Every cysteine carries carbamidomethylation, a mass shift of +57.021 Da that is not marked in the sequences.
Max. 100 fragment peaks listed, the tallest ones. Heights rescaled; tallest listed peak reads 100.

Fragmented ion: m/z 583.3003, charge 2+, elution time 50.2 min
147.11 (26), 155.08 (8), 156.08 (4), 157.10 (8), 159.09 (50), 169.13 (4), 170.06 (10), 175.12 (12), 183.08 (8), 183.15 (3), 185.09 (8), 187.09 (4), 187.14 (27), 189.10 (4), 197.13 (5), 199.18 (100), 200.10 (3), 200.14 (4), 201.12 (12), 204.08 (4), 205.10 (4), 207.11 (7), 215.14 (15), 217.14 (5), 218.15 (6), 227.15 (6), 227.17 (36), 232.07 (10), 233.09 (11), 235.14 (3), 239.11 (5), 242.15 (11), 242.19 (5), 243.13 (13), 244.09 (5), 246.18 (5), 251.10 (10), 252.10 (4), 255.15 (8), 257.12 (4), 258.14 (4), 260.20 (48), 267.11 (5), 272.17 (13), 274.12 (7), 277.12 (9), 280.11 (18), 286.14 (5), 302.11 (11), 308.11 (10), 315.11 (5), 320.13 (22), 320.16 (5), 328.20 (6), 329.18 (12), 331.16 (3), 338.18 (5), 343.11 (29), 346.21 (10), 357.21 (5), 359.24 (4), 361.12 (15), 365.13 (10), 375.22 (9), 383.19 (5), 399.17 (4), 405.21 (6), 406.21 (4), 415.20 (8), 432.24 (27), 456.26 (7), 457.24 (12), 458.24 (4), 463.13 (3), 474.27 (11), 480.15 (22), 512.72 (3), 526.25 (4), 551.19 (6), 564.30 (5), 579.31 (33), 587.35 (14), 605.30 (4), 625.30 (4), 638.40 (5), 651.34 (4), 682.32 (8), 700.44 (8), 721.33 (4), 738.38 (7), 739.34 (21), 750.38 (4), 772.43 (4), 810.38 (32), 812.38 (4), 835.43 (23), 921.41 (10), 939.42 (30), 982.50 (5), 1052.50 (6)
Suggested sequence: LLEACFGDLK
Confidence in the match: 99%
Modifications: only the fixed ones
Formula: C52H84N12O16S
Calculated monoisotopic mass: 1164.5849 Da
Precursor error: +1.0 ppm
Explained intensity: 45%
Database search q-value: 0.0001
Measured neutral mass: 1164.586 Da
Annotated peaks: 147.11 [y(1)]; 199.18 [a(2)]; 227.17 [b(2)]; 242.19 [y(2)-H2O]; 260.20 [y(2)]; 286.14 [GDL internal]; 320.13 [FGD internal]; 343.11 [EAC-H2O internal]; 357.21 [y(3)-H2O]; 361.12 [EAC internal]; 365.13 [CFG internal]; 375.22 [y(3)]; 432.24 [y(4)]; 480.15 [CFGD internal]; 579.31 [y(5)]; 721.33 [y(6)-H2O]; 739.34 [y(6)]; 810.38 [y(7)]; 921.41 [y(8)-H2O]; 939.42 [y(8)]; 1052.50 [y(9)]

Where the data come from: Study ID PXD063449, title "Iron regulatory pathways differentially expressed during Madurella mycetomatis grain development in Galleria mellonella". Source organism: Madurella mycetomatis. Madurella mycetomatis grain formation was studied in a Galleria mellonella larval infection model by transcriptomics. Mycelia grown 7 days in iron-deplete medium, ground in liquid nitrogen, SDS lysis, FASP tryptic digest; 250 ng peptides on Dionex RSLCnano with Q Exactive, 2 h 13 min gradient, Top15 DDA; Proteome Discoverer search. The sample: strain: MM55; material: mycelia; treatment: iron limitation; time: 7 days; medium: iron-deplete yeast nitrogen base with glucose and glutamine, pH 6.5; extract: SDS lysate, FASP tryptic digest. The digesting enzyme was trypsin. Run on Q Exactive, fragmented with HCD.